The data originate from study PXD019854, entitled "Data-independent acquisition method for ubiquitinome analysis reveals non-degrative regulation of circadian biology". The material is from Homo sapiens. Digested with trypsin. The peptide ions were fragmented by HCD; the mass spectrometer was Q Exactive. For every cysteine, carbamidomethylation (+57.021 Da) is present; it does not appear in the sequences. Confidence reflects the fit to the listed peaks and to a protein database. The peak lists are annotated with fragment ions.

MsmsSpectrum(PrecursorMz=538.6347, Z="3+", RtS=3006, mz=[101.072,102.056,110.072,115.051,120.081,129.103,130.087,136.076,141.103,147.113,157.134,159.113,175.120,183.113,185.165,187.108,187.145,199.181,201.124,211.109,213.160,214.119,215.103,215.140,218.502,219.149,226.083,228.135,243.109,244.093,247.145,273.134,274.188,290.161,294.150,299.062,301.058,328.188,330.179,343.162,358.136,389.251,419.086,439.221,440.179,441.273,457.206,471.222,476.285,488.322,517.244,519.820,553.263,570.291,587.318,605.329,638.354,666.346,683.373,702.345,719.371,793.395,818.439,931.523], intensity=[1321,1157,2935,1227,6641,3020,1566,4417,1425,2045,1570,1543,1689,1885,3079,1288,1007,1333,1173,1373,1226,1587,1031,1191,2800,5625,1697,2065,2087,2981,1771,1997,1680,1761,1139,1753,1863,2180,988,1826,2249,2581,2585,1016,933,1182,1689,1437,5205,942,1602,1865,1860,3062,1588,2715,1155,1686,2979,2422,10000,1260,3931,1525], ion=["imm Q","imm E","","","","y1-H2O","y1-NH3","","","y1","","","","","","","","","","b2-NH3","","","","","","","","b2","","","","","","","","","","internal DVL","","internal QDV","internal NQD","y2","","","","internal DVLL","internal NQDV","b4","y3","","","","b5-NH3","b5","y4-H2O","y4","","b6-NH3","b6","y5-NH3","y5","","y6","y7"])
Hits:
* LNQDVLLVNESK(gg)K | 99%
Mods: a diglycine remnant of ubiquitin on K12; Error: +2.4 ppm; Bond coverage: 10 of 12; Order taken from the database: L1-N2, Q3-D4